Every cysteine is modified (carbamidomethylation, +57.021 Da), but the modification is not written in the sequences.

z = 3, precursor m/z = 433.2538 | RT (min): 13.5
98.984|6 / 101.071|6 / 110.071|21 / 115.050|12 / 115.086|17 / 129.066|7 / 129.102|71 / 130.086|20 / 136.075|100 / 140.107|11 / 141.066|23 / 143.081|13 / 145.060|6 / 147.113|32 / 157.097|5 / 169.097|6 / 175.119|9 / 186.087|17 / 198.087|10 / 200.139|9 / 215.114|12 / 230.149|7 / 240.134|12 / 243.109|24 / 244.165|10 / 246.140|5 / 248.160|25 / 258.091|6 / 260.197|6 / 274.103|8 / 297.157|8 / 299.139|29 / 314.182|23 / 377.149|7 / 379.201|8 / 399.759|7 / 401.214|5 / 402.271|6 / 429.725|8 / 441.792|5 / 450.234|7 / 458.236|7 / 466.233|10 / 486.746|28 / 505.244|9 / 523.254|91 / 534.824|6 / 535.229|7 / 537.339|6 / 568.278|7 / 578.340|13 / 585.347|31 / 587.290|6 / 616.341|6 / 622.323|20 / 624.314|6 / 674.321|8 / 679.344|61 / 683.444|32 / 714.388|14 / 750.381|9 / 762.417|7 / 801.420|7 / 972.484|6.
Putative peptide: AASGEAKPK[Propionyl]AK[Propionyl]K (40%) / something else (60%)
What each peak is:
m/z 115.086: a2
m/z 129.102: y1-H2O
m/z 130.086: y1-NH3
m/z 143.081: b2
m/z 147.113: y1
m/z 402.271: y3
m/z 441.792: y7++
m/z 534.824: y9++
m/z 578.340: y10++
m/z 683.444: y5

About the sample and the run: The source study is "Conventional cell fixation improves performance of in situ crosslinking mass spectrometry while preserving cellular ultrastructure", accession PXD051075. The study covers Escherichia coli and Homo sapiens. Recorded for this sample: strain: A549; material: cells; treatment: no fixation; dose: 1 mM labeling reagent; time: 30 min labeling; medium: Ham's F-12K with 10% FBS. The protease used was trypsin. Recorded with HCD fragmentation (instrument: Orbitrap Eclipse).